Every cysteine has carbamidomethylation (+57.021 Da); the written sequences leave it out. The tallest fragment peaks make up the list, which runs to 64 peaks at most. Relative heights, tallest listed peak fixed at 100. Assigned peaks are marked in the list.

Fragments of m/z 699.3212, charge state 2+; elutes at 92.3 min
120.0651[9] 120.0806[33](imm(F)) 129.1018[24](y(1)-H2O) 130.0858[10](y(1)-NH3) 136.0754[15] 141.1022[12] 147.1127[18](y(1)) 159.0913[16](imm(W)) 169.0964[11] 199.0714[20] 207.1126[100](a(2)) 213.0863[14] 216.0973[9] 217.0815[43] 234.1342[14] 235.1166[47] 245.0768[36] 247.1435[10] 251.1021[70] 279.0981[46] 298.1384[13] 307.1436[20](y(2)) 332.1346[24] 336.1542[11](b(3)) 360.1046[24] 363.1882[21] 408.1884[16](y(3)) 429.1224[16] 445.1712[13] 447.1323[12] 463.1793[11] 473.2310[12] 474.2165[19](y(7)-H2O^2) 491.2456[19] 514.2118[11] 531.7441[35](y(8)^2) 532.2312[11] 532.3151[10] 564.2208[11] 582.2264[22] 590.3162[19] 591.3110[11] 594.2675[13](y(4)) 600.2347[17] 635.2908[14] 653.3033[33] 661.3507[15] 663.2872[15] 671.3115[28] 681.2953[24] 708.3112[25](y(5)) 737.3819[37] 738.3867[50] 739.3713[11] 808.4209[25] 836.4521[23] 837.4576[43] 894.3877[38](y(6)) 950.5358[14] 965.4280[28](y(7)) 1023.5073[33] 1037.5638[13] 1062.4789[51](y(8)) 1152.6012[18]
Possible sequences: {"SFTPAWNWTCK": "near certain"}
Modified residues: only the fixed ones; Molecular formula: C65H88N16O17S; Theoretical neutral mass: 1396.6234 Da; Bonds covered: 8 of 10; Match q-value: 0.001; Taxon: Homo sapiens; Observed mass: 1396.628 Da; Cleavage: one end was not made by the enzyme; Residues the ladder does not order: S1-T3

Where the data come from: The specimen is from Homo sapiens. Sample conditions: material: L-PRF conditioned medium; extract: conditioned medium, 3 kDa ultrafiltration. The peptides come from proteins digested with trypsin. These are HCD spectra acquired on LTQ Orbitrap Elite.